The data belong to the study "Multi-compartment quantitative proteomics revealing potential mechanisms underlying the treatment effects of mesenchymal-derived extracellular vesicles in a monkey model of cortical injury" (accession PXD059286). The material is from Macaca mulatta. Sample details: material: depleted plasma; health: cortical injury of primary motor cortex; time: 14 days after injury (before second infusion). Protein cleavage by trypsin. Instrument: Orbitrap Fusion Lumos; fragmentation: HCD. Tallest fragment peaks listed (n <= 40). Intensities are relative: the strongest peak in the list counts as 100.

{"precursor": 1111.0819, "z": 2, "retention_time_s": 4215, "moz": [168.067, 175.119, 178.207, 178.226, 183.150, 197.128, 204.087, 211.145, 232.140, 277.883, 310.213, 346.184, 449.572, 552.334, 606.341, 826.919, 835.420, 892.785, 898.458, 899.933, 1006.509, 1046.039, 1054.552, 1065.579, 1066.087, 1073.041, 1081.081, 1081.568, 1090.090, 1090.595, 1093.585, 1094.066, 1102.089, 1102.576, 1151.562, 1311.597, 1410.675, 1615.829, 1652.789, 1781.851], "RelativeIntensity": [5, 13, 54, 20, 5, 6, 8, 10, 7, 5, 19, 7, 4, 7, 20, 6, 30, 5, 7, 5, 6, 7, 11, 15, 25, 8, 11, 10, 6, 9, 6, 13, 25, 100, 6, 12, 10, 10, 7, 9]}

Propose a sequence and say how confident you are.
LPVIENKVC(+57.02)NRYEFLNGR, confident

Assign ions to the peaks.
y1 175.119, a2 183.150, int. PV 197.128, b2 211.145, y2 232.140, b3 310.213, y3 346.184, b5 552.334, y5 606.341, y13(2+) 835.420, y7 898.458, y14(2+) 899.933, y17-NH3(2+) 1046.039, y8 1054.552, precursor-H2O(2+) 1102.089, precursor-NH3(2+) 1102.576, y9-NH3 1151.562, y10-NH3 1311.597, y11-NH3 1410.675, b13 1615.829, y13-NH3 1652.789, y14-NH3 1781.851